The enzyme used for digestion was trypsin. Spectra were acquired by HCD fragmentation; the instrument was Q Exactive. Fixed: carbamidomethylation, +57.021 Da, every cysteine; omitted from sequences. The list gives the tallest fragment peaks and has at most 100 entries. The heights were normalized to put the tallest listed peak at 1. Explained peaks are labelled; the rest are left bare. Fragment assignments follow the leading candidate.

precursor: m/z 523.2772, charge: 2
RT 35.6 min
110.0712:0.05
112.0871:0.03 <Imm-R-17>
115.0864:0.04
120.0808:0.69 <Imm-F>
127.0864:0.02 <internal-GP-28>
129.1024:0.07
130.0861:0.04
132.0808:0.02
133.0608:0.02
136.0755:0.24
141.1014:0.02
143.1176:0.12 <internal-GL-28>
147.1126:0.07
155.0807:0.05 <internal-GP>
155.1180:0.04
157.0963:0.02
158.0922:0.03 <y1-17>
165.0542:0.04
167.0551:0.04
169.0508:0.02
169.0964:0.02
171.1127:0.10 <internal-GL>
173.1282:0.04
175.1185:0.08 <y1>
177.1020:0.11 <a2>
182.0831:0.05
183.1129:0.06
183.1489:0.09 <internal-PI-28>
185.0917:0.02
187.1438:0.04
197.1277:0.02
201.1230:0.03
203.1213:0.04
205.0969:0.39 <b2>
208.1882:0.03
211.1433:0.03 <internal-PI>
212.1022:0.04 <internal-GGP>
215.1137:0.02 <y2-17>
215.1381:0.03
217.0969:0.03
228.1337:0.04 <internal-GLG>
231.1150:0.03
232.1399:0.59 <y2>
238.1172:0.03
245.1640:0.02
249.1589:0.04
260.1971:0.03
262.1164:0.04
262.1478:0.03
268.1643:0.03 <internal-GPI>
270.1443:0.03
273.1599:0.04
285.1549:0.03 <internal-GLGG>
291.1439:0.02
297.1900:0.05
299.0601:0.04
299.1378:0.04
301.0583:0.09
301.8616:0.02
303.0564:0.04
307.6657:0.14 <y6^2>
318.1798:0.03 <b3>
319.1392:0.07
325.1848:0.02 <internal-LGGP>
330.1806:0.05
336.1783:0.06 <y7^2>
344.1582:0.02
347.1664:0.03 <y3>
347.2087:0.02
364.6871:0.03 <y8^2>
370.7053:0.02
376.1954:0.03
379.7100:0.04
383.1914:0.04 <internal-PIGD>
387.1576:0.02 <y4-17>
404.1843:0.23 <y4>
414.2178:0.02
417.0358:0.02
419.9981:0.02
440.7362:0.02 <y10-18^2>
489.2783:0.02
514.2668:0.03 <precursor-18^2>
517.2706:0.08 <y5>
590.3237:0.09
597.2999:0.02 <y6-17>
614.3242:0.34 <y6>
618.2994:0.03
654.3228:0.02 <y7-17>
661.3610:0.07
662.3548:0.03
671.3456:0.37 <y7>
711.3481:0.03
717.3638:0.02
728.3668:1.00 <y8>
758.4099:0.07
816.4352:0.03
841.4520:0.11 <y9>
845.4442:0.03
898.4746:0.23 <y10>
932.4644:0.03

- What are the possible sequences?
  FGLGGPIGDGR
Probability correct: 0.99